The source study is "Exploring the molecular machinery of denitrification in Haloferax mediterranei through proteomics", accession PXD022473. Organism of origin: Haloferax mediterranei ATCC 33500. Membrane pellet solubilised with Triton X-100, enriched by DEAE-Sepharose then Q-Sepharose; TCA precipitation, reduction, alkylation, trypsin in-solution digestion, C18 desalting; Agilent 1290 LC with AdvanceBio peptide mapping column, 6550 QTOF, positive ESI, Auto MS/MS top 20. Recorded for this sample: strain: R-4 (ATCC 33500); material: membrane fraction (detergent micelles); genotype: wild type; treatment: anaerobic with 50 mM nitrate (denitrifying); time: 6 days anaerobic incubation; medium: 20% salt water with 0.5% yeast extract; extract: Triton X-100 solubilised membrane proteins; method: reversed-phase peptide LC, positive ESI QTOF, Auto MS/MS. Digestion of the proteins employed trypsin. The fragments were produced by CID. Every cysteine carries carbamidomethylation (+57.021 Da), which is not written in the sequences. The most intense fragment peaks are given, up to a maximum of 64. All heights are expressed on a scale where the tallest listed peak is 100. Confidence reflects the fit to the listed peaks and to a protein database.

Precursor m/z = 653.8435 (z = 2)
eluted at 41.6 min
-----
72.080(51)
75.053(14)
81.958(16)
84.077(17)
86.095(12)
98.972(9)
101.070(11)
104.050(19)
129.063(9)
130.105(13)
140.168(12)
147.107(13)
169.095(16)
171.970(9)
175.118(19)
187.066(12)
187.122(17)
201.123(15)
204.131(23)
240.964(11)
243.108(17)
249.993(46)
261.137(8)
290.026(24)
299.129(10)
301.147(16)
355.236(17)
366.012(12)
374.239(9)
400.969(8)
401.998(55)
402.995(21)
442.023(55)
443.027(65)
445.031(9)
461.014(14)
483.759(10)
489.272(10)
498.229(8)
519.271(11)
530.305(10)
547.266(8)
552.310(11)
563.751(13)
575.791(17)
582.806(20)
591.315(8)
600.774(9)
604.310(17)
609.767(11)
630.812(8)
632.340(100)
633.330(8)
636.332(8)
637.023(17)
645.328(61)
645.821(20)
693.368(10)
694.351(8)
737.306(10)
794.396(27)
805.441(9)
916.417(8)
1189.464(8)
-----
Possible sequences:
1) VGGQK(+43.01)TGFDGLGK - 65%
2) (+43.01)-VGGQKTGFDGLGK - 5%
The fragments leave the site open.
Measured neutral mass: 1305.672 Da
Ions assigned, taking the likeliest candidate: 72.080 -> immonium V, 86.095 -> immonium L/I, 101.070 -> immonium Q, 204.131 -> y2, 243.108 -> internal-GGQ, 374.239 -> y4, 489.272 -> y5, 575.791 -> y11 2+, 604.310 -> y12 2+, 636.332 -> y6, 645.328 -> prec-NH3 2+, 693.368 -> y7, 794.396 -> y8, 916.417 -> b9-NH3